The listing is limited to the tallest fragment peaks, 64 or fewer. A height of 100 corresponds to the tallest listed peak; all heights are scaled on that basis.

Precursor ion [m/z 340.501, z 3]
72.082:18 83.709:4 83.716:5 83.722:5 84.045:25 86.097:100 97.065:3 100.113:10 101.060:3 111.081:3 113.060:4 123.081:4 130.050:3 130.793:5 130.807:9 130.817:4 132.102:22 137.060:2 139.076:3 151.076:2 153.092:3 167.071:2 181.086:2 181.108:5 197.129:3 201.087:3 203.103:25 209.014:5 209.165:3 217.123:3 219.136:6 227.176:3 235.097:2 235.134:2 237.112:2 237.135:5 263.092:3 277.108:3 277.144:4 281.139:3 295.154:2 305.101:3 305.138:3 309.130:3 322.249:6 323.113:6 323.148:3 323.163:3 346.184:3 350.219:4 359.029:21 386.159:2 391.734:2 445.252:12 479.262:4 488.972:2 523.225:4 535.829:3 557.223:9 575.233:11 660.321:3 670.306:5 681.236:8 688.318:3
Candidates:
#1 EHHNGIAEL: highly likely, 90%
Modifications: none | Precursor neutral mass: 1018.481 Da | Residues the ladder does not order: E1-G5, A7-E8
Identified fragments:
72.082 18 unassigned
83.709 4 unassigned
83.716 5 unassigned
83.722 5 unassigned
84.045 25 E-H2O immonium
86.097 100 L/I immonium
97.065 3 unassigned
100.113 10 unassigned
101.060 3 unassigned
111.081 3 unassigned
113.060 4 unassigned
123.081 4 unassigned
130.050 3 unassigned
130.793 5 unassigned
130.807 9 unassigned
130.817 4 unassigned
132.102 22 y1
137.060 2 unassigned
139.076 3 unassigned
151.076 2 unassigned
153.092 3 unassigned
167.071 2 unassigned
181.086 2 unassigned
181.108 5 unassigned
197.129 3 unassigned
201.087 3 unassigned
203.103 25 unassigned
209.014 5 unassigned
209.165 3 unassigned
217.123 3 unassigned
219.136 6 unassigned
227.176 3 unassigned
235.097 2 unassigned
235.134 2 unassigned
237.112 2 unassigned
237.135 5 unassigned
263.092 3 unassigned
277.108 3 unassigned
277.144 4 unassigned
281.139 3 unassigned
295.154 2 unassigned
305.101 3 unassigned
305.138 3 unassigned
309.130 3 internal-HNG
322.249 6 unassigned
323.113 6 unassigned
323.148 3 unassigned
323.163 3 unassigned
346.184 3 unassigned
350.219 4 unassigned
359.029 21 unassigned
386.159 2 b3-H2O
391.734 2 unassigned
445.252 12 unassigned
479.262 4 unassigned
488.972 2 unassigned
523.225 4 unassigned
535.829 3 unassigned
557.223 9 b5-H2O
575.233 11 b5
660.321 3 a6
670.306 5 b6-H2O
681.236 8 unassigned
688.318 3 b6

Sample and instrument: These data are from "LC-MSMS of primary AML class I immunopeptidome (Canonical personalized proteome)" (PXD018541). Taxon: Homo sapiens. No protease was used to prepare these peptides. The instrument used was Q Exactive HF.